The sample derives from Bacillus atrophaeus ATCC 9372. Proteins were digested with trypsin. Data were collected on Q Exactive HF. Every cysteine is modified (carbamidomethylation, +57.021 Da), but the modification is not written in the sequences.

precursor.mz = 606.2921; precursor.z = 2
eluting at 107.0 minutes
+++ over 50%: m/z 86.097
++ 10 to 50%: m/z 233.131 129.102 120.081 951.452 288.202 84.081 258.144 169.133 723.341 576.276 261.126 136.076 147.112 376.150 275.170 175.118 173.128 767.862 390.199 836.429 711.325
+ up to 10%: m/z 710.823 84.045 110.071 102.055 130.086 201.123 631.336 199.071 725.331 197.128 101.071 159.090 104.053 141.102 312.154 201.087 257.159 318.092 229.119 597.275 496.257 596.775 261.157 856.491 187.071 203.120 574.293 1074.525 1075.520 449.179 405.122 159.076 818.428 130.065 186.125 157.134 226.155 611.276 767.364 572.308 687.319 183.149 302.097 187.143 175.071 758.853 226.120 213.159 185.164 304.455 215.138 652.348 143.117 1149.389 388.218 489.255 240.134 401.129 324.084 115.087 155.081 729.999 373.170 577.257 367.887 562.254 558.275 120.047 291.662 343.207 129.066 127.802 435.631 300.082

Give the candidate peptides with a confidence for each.
M[Oxidation]LDLFWDQK
Chance of being right: 99%

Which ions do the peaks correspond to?
- 84.045: immonium Q-NH3
- 84.081: immonium K-NH3
- 86.097: immonium L/I
- 101.071: immonium Q
- 104.053: immonium M
- 120.047: a1
- 120.081: immonium F
- 129.102: y1-H2O
- 130.086: y1-NH3
- 147.112: y1
- 159.090: immonium W
- 197.128: b2-CH4SO
- 201.123: internal-LD-CO
- 229.119: internal-LD
- 233.131: a2
- 257.159: y2-H2O
- 258.144: y2-NH3
- 261.126: b2
- 261.157: internal-LF
- 275.170: y2
- 312.154: b3-CH4SO
- 373.170: y3-NH3
- 376.150: b3
- 390.199: y3
- 449.179: internal-FWD
- 572.308: b5-CH4SO
- 574.293: precursor-CH4SO++
- 576.276: y4
- 597.275: precursor-H2O++
- 723.341: y5
- 818.428: y6-H2O
- 836.429: y6
- 951.452: y7